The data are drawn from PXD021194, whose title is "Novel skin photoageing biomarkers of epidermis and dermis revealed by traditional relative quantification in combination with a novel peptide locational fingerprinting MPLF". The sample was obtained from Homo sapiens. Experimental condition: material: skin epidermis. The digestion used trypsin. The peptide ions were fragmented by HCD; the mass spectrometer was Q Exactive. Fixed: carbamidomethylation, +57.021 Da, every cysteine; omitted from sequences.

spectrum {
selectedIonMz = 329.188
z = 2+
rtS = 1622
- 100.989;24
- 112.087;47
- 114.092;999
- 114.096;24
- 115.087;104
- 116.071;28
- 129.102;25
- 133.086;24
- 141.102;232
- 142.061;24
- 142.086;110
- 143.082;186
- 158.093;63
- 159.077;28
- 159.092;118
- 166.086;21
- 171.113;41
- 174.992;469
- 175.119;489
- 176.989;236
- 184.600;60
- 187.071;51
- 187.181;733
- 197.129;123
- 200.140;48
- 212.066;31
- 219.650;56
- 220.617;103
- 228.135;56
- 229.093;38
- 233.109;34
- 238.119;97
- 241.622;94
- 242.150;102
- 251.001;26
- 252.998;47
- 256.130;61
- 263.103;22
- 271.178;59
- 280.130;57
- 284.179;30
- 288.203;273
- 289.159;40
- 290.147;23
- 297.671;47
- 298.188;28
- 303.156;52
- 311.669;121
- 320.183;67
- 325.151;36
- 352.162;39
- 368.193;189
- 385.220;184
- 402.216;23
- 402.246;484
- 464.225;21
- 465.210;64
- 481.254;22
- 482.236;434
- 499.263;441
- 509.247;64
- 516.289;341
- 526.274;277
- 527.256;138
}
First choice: [+27.9949]-LGGGGLR
Certainty: 0.85
Not ruled out: something unlisted, 0.15
Chemical formula: C27H48N10O9 | Theoretical neutral mass: 656.3606 Da | Backbone bonds with an ion: 4 of 6 | Protein match: RNA-binding protein MEX3A (MEX3A, A1L020) | Taxon: Homo sapiens
Identified fragments: 175.119 is y1 | 288.203 is y2 | 402.246 is y4 | 516.289 is y6 | 142.086 is b1 | 256.130 is b3 | 158.093 is y1-NH3 | 271.178 is y2-NH3 | 385.220 is y4-NH3 | 499.263 is y6-NH3 | 238.119 is b3-H2O | 352.162 is b5-H2O | 114.092 is a1 | 171.113 is a2 | 228.135 is a3 | 320.183 is parent-H2O 2+ | 229.093 is int GGGG | 112.087 is R-NH3 immonium